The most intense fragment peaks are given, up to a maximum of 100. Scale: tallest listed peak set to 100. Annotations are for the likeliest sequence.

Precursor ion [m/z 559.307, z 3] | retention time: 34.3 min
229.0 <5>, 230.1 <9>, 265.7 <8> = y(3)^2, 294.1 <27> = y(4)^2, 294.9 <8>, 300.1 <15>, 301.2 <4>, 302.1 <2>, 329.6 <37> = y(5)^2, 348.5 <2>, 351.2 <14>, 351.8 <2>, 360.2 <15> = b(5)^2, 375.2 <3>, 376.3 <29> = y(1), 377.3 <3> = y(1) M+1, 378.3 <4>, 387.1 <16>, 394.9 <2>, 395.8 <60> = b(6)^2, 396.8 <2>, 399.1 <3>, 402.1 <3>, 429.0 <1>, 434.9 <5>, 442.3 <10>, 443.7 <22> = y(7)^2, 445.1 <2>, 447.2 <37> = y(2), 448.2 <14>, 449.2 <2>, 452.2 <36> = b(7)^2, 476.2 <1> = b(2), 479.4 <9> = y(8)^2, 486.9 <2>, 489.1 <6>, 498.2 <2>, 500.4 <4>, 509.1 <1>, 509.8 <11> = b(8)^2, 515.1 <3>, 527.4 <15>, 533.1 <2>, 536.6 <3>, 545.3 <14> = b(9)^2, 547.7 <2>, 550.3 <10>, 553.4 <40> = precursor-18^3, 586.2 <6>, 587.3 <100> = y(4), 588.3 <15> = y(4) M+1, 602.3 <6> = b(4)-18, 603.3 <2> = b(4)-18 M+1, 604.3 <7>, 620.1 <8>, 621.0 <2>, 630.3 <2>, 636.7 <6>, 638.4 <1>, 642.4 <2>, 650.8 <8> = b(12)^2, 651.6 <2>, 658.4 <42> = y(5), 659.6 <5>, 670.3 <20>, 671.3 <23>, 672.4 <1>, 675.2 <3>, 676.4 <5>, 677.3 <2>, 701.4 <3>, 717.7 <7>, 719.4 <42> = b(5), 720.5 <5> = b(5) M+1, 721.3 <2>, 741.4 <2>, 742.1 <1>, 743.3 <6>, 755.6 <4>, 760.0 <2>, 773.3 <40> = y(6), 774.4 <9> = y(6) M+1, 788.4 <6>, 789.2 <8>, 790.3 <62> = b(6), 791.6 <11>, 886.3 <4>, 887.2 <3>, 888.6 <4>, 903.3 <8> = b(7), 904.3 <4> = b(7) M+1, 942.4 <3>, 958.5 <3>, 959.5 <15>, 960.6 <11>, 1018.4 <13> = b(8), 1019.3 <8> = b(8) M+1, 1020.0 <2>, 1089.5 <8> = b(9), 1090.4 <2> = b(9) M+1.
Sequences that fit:
1) (+229.16)-DMGSVALDAGT(-18.01)AK(+229.16), 0.90
Modified residues: a TMT 6/10/11-plex tag on the N-terminus, dehydration on T11 and a TMT 6/10/11-plex tag on K13
Formula: C66[13C]8H124N16[15N]2O23S
Intensity explained: 66%
Cleavages seen: 9 of 12
Protein match: GPN-loop GTPase 1 (GPN1, Q9HCN4)
Species: Homo sapiens

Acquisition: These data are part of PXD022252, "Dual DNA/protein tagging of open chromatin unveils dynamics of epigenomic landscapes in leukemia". The sample comes from Homo sapiens. Protein cleavage by trypsin. The peptide ions were fragmented by CID; the mass spectrometer was LTQ Orbitrap. Fragment m/z values are accurate only to about 0.5.